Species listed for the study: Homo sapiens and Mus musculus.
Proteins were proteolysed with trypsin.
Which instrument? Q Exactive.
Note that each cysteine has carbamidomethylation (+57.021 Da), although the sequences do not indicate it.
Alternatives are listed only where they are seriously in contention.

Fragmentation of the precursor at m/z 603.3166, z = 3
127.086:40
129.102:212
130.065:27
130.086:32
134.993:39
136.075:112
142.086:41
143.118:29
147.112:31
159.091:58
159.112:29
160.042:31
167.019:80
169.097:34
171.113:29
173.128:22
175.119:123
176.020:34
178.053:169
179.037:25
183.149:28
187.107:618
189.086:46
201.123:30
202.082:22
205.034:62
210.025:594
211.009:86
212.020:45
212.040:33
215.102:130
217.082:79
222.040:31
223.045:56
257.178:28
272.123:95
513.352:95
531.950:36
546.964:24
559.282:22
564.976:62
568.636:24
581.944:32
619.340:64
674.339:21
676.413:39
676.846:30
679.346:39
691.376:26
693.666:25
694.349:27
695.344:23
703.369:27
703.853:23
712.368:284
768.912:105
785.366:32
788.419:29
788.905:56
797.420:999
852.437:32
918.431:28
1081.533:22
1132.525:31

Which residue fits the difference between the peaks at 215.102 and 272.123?
A difference of 57.021 is observed; it matches glycine (G), residue mass 57.021.

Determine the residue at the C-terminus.
Arginine, i.e. R.

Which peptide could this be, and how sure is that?
DVGLADRFEEYPKLR
Chance of being right: 99%
Other contenders: n/a

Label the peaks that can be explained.
immonium Y: 136.08
internal GL-CO: 143.12
internal GL: 171.11
y1: 175.12
a2: 187.11
b2: 215.10
y4 2+: 257.18
b3: 272.12
y4: 513.35
y13 3+: 531.95
y14 3+: 564.98
y9 2+: 619.34
y5: 676.41
y10 2+: 676.85
y11-H2O 2+: 703.37
y11-NH3 2+: 703.85
y11 2+: 712.37
y12 2+: 768.91
y13-NH3 2+: 788.91
y13 2+: 797.42
b10: 1132.53